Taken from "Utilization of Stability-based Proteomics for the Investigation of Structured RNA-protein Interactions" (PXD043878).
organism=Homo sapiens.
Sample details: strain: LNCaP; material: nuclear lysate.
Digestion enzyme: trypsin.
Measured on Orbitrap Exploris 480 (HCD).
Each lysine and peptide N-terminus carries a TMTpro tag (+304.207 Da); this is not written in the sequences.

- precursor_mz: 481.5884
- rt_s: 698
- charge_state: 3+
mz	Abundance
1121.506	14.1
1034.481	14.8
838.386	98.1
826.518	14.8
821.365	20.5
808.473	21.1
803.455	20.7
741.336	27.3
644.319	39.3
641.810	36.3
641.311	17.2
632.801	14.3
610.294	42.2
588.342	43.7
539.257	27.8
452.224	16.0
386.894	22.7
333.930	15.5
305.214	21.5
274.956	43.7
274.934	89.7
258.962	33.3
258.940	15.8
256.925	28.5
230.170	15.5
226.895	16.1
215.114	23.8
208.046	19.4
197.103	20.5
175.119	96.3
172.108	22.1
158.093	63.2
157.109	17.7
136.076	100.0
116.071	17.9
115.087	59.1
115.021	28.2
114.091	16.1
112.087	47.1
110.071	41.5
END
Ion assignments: 112.09 [R-17 immonium], 136.08 [Y immonium], 157.11 [y1-18], 158.09 [y1-17], 175.12 [y1], 215.11 [y2-17], 305.21 [whole tag], 452.22 [y4], 539.26 [y5], 588.34 [b3-17], 610.29 [y6], 741.34 [y7], 821.37 [y8-17], 838.39 [y8], 1034.48 [y10-17]
Peptide: SGRPMASGYGR
Assignment confidence: 0.99
Mods: only the fixed ones; Elemental formula: C54[13C]7H100N18[15N]2O18S; Calculated monoisotopic mass: 1441.7421 Da; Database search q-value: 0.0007; Neutral mass: 1441.743 Da; Order taken from the database: S1-R3, G8-G10